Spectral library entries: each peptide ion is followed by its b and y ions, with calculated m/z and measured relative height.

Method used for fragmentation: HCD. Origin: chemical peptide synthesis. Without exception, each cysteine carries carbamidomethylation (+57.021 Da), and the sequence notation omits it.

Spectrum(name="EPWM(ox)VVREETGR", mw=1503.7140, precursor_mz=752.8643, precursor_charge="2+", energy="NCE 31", mz=np.array([175.119, 227.103, 232.140, 333.188, 457.731, 462.231, 473.259, 591.273, 639.817, 688.343, 747.374, 945.511, 1043.498, 1172.541, 1330.610]), intensity=np.array([232, 29, 54, 347, 43, 111, 32, 94, 43, 999, 32, 25, 100, 80, 36]), assignment=["y1+", "b2+", "y2+", "y3+", "b7++", "y4+", "y8++", "y5+", "y10++", "y11++", "y6+", "y8+", "b8+", "b9+", "b11+"])

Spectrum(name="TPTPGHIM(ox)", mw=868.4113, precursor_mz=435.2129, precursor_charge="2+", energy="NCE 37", mz=np.array([166.053, 199.108, 279.137, 285.639, 296.148, 300.155, 336.163, 352.690, 384.689, 416.196, 473.218, 570.270, 591.289, 671.318, 768.371]), intensity=np.array([341, 520, 207, 212, 11, 55, 129, 11, 27, 255, 196, 999, 23, 187, 15]), assignment=["y1+", "b2+", "y2+", "y5++", "b6++", "b3+", "y6++", "b7++", "y7++", "y3+", "y4+", "y5+", "b6+", "y6+", "y7+"])

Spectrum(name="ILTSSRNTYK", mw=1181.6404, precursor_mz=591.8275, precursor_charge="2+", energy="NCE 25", mz=np.array([147.113, 227.175, 310.176, 328.223, 411.224, 428.220, 437.243, 478.743, 518.775, 525.267, 535.285, 658.388, 681.368, 768.400, 772.431, 855.432, 873.479, 956.480, 1036.542, 1069.564]), intensity=np.array([292, 532, 139, 95, 40, 20, 45, 705, 40, 22, 519, 30, 18, 73, 32, 203, 184, 999, 317, 95]), assignment=["y1+", "b2+", "y2+", "b3+", "y3+", "y7++", "b8++", "y8++", "b9++", "y4+", "y9++", "b6+", "y5+", "y6+", "b7+", "y7+", "b8+", "y8+", "b9+", "y9+"])

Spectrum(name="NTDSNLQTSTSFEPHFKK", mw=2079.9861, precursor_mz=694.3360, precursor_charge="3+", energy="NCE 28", mz=np.array([147.113, 216.098, 275.208, 328.698, 331.125, 418.157, 422.276, 510.269, 559.335, 560.793, 604.309, 645.284, 654.833, 656.388, 718.862, 775.404, 785.430, 832.426, 875.942, 932.499, 933.455, 983.979, 1019.531, 1062.470, 1120.579, 1207.611, 1308.658, 1436.717]), intensity=np.array([131, 429, 118, 81, 57, 33, 62, 138, 67, 80, 108, 87, 274, 527, 305, 268, 151, 177, 532, 156, 999, 117, 161, 31, 180, 221, 265, 94]), assignment=["y1+", "b2+", "y2+", "y5++", "b3+", "b4+", "y3+", "y8++", "y4+", "y9++", "y10++", "b6+", "y11++", "y5+", "y12++", "y13++", "y6+", "y14++", "y15++", "y7+", "y16++", "y17++", "y8+", "b10+", "y9+", "y10+", "y11+", "y12+"])